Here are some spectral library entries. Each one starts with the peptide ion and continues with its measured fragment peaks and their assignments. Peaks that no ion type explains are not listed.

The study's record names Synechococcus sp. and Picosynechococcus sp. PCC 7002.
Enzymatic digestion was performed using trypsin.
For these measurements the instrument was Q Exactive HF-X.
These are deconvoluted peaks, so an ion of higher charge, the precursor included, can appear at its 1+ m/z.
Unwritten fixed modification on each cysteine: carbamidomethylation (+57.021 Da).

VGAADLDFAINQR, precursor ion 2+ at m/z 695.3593
picco 228.134 int. 59 = b3
picco 258.108 int. 23 = int. AAD
picco 300.153 int. 15 = int. ADL
picco 315.128 int. 25 = int. GAAD
picco 334.139 int. 12 = int. DFA
picco 396.182 int. 17 = b5-H2O
picco 417.219 int. 32 = y3
picco 530.301 int. 27 = y4
picco 601.341 int. 64 = y5
picco 748.406 int. 55 = y6
picco 846.400 int. 27 = y7-NH3
picco 863.433 int. 100 = y7
picco 976.520 int. 78 = y8
picco 1091.537 int. 60 = y9
picco 1162.564 int. 31 = y10
Posterior probability: 99%

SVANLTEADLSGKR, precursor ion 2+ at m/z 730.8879
picco 258.145 int. 31 = b3
picco 372.190 int. 17 = b4
picco 560.348 int. 18 = y5
picco 746.408 int. 23 = y7
picco 875.454 int. 30 = y8
picco 976.503 int. 100 = y9
picco 1274.671 int. 20 = y12
Posterior probability: 99%

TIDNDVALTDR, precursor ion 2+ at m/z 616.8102
picco 215.139 int. 23 = b2
picco 575.313 int. 48 = y5
picco 674.383 int. 30 = y6
picco 789.408 int. 16 = y7
picco 903.453 int. 15 = y8
picco 1018.479 int. 100 = y9
Posterior probability: 99%